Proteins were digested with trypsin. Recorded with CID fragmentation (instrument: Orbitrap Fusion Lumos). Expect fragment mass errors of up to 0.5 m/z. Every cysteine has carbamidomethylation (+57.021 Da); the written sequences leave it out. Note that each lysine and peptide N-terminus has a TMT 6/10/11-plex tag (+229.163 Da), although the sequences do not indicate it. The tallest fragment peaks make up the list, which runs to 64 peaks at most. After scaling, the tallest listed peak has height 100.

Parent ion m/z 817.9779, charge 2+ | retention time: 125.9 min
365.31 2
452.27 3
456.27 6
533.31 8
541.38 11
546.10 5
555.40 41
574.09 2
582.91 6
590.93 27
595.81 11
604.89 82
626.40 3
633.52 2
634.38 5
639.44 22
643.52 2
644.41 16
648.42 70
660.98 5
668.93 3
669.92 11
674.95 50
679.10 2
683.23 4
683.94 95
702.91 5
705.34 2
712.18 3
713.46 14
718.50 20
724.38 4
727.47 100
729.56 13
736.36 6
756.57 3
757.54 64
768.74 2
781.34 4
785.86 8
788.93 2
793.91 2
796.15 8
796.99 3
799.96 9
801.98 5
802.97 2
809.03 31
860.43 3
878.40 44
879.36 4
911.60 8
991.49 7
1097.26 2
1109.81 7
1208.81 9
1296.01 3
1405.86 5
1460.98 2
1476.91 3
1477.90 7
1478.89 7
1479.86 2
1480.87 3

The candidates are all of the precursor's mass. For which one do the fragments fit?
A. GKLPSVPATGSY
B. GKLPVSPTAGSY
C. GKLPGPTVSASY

Answer: C (GKLPGPTVSASY). Tally of matched b and y ions: 10 for A, 8 for B and 16 for C.

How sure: high
Interpreted peaks: b7^2+ 555.40, b8^2+ 604.89, b2-18 626.40, b9-18^2+ 639.44, b2 644.41, b9^2+ 648.42, y11^2+ 674.95, b10^2+ 683.94, b11-18^2+ 718.50, y7 724.38, b11^2+ 727.47, a3 729.56, b3 757.54, y8 781.34, prec-18^2+ 809.03, y9-18 860.43, y9 878.40, y9 isotope 879.36, b5 911.60, y10 991.49, b7 1109.81, b8 1208.81